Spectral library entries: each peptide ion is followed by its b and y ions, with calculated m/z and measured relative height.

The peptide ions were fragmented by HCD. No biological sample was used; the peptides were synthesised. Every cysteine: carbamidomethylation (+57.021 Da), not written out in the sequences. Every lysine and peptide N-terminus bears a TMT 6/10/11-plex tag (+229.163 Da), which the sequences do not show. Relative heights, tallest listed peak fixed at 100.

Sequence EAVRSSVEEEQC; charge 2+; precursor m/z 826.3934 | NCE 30
m/z=179.048, I=23 y1
m/z=307.107, I=11 y2
m/z=359.213, I=11 b1
m/z=430.250, I=6 b2
m/z=436.150, I=3 y3
m/z=479.780, I=3 b7(2+)
m/z=529.318, I=5 b3
m/z=544.301, I=25 b8(2+)
m/z=565.192, I=2 y4
m/z=608.822, I=28 b9(2+)
m/z=673.344, I=55 b10(2+)
m/z=685.419, I=4 b4
m/z=694.235, I=2 y5
m/z=737.373, I=100 b11(2+)
m/z=859.484, I=2 b6
m/z=958.552, I=6 b7
m/z=967.367, I=1 y8
m/z=1087.594, I=10 b8
m/z=1123.468, I=4 y9
m/z=1216.637, I=10 b9
m/z=1222.537, I=4 y10
m/z=1293.574, I=11 y11
m/z=1345.680, I=19 b10
m/z=1473.738, I=8 b11

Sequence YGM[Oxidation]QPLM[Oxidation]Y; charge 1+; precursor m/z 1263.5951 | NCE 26
m/z=329.117, I=4 y2
m/z=393.234, I=15 b1
m/z=450.255, I=6 b2
m/z=539.253, I=29 y4
m/z=597.290, I=20 b3
m/z=667.312, I=5 y5
m/z=725.349, I=100 b4
m/z=814.347, I=2 y6
m/z=822.402, I=4 b5
m/z=935.486, I=36 b6
m/z=1082.521, I=32 b7

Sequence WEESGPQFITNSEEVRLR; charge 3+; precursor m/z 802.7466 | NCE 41
m/z=175.119, I=33 y1
m/z=272.190, I=13 y4(2+)
m/z=288.203, I=11 y2
m/z=336.711, I=7 y5(2+)
m/z=416.250, I=20 b1
m/z=444.304, I=3 y3
m/z=444.749, I=3 y7(2+)
m/z=501.770, I=4 y8(2+)
m/z=543.373, I=7 y4
m/z=545.292, I=27 b2
m/z=552.294, I=11 y9(2+)
m/z=608.836, I=4 y10(2+)
m/z=672.415, I=4 y5
m/z=674.335, I=33 b3
m/z=761.367, I=34 b4
m/z=794.926, I=3 y13(2+)
m/z=818.388, I=100 b5
m/z=823.436, I=3 y14(2+)
m/z=866.952, I=5 y15(2+)
m/z=888.490, I=5 y7
m/z=915.441, I=3 b6
m/z=931.474, I=5 y16(2+)
m/z=1002.533, I=7 y8
m/z=1043.500, I=37 b7
m/z=1103.580, I=12 y9
m/z=1190.568, I=5 b8